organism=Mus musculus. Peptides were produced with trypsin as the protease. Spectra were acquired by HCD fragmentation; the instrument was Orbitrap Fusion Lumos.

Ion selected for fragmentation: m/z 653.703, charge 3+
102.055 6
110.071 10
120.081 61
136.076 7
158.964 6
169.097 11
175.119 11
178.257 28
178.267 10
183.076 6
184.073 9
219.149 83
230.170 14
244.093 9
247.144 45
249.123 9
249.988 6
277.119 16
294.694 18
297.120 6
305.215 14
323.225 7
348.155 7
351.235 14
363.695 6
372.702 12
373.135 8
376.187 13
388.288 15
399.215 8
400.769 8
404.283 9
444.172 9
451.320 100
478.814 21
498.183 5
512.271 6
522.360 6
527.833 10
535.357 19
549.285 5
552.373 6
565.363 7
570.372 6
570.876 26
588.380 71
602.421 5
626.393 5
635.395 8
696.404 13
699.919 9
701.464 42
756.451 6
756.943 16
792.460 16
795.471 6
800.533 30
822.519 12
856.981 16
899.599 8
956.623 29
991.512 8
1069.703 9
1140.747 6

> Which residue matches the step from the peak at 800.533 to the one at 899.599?
Delta = 99.066; match: valine (V) (residue mass 99.068).

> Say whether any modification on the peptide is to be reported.
Yes, the following: a TMTpro tag on K15.

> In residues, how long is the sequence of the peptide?
Its length is 15 residues.

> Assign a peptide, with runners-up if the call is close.
VFEANEEALGVVLHK[TMTpro]
Reliability: high, 99%

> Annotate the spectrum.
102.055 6 immonium E
110.071 10 immonium H
120.081 61 immonium F
136.076 7 none
158.964 6 none
169.097 11 none
175.119 11 none
178.257 28 none
178.267 10 none
183.076 6 none
184.073 9 none
219.149 83 a2
230.170 14 none
244.093 9 internal-NE
247.144 45 b2
249.123 9 internal-FE-CO
249.988 6 none
277.119 16 internal-FE
294.694 18 y2++
297.120 6 none
305.215 14 cleaved tag
323.225 7 none
348.155 7 internal-FEA
351.235 14 y3++
363.695 6 none
372.702 12 none
373.135 8 internal-NEE
376.187 13 b3
388.288 15 none
399.215 8 none
400.769 8 y4++
404.283 9 none
444.172 9 internal-EANE
451.320 100 y1
478.814 21 y6++
498.183 5 none
512.271 6 none
522.360 6 none
527.833 10 none
535.357 19 y7++
549.285 5 none
552.373 6 none
565.363 7 none
570.372 6 y2-H2O
570.876 26 y8++
588.380 71 y2
602.421 5 none
626.393 5 y9-H2O++
635.395 8 y9++
696.404 13 none
699.919 9 y10++
701.464 42 y3
756.451 6 none
756.943 16 y11++
792.460 16 y12++
795.471 6 none
800.533 30 y4
822.519 12 none
856.981 16 y13++
899.599 8 y5
956.623 29 y6
991.512 8 none
1069.703 9 y7
1140.747 6 y8

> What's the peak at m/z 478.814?
m/z 478.814 represents y6++, namely the last 6 residues (GVVLHK), charge 2+.

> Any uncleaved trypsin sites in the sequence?
It has none.

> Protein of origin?
Mitochondrial import inner membrane translocase subunit TIM44 (Timm44, O35857), residues 223 to 237.

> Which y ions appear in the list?
y1, y2, y3, y4, y5, y6, y7, y8, y9, y10, y11, y12 and y13.